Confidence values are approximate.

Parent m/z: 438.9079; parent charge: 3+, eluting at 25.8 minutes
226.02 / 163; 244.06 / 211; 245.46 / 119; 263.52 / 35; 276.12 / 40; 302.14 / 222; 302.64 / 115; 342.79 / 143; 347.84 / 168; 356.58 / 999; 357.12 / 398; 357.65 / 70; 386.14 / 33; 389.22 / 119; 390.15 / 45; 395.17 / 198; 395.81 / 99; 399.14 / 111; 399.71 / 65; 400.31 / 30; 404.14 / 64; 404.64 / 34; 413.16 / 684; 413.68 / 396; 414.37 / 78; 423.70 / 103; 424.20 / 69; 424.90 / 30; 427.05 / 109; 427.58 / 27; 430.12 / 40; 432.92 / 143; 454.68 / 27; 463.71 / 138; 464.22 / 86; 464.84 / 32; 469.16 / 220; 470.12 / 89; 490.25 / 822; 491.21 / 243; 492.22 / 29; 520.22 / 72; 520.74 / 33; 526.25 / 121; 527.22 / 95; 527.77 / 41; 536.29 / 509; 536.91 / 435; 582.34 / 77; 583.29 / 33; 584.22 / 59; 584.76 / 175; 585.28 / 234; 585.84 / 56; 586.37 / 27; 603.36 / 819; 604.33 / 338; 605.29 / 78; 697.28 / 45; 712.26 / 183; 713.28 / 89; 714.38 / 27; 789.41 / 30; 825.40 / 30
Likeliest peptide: ERLQNALTDVR
Confidence: 85%
Alternative assignments: anything else - 15%
Modifications: none | Molecular formula: C54H95N19O19 | Monoisotopic mass: 1313.7052 Da | Matched intensity: 51% | Bonds covered: 5 of 10 | Neutral mass: 1313.702 Da | Order taken from the database: E1-L3, N5-A6, D9-R11
Peaks accounted for:
389.22	y3
490.25	y4
603.36	y5
302.14	y5(2+)
395.17	y7(2+)
399.14	b3
712.26	b6
356.58	b6(2+)
825.40	b7
413.16	b7(2+)
463.71	b8(2+)
347.84	b6-18(2+)
432.92	parent-18(3+)
390.15	y3 13C
491.21	y4 13C
604.33	y5 13C
713.28	b6 13C

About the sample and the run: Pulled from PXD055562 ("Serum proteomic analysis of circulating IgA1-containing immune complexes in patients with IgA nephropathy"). Conditions of this sample: organism: Homo sapiens; material: blood serum; extract: polymeric IgA1 fraction. The enzyme used for digestion was trypsin. Acquisition was done on LTQ Orbitrap Velos. Fragment masses are of low resolution, good to about 0.5 m/z.